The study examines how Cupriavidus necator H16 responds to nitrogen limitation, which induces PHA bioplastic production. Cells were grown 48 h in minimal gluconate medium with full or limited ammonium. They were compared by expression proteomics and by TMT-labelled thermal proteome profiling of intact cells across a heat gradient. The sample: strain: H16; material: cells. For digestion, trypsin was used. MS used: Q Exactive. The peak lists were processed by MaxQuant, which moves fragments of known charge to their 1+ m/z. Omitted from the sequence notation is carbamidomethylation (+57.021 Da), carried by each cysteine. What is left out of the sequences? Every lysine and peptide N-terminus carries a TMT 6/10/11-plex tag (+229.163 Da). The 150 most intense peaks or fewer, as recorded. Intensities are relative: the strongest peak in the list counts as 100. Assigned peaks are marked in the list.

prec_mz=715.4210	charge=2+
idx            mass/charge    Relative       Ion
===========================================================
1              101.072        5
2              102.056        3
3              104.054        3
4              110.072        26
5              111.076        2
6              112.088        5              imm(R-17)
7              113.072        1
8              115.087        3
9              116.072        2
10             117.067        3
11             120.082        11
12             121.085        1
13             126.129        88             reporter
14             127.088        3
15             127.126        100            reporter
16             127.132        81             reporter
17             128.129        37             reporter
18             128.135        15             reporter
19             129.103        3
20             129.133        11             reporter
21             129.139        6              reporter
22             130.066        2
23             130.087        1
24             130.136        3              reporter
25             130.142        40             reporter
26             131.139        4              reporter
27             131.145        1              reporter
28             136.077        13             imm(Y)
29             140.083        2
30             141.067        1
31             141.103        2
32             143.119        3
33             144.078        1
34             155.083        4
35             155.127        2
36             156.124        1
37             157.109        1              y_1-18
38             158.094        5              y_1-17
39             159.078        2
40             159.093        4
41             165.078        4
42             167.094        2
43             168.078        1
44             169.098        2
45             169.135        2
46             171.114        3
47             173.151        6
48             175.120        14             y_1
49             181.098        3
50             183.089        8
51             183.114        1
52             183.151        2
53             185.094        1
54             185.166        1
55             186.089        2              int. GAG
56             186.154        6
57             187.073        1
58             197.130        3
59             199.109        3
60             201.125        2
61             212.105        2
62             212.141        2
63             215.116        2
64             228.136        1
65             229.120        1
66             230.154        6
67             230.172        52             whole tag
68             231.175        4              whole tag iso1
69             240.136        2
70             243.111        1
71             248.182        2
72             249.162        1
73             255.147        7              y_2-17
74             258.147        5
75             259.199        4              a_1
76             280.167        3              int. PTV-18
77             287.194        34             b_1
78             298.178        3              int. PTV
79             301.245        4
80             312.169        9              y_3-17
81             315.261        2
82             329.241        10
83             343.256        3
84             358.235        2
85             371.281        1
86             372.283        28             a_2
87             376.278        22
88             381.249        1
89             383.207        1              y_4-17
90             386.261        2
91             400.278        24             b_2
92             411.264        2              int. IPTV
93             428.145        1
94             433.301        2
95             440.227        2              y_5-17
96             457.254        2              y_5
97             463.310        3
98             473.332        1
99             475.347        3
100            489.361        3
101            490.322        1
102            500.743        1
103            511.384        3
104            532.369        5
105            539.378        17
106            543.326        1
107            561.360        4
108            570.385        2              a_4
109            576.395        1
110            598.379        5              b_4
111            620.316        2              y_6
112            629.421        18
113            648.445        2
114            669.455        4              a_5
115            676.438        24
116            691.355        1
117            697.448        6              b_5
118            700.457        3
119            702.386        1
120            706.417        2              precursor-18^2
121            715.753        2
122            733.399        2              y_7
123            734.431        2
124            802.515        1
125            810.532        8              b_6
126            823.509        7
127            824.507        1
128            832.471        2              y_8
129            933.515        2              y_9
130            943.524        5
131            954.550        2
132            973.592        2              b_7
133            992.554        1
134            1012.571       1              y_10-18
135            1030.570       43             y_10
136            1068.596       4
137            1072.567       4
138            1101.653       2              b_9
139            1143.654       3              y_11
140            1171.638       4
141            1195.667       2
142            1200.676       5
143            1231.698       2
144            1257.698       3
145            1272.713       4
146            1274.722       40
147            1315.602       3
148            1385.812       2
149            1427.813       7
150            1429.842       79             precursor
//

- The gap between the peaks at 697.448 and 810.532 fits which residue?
  The step is 113.084; leucine or isoleucine (L/I) has residue mass 113.084 and matches it.

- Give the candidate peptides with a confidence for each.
  GIPTVLYGAGPR [0.99]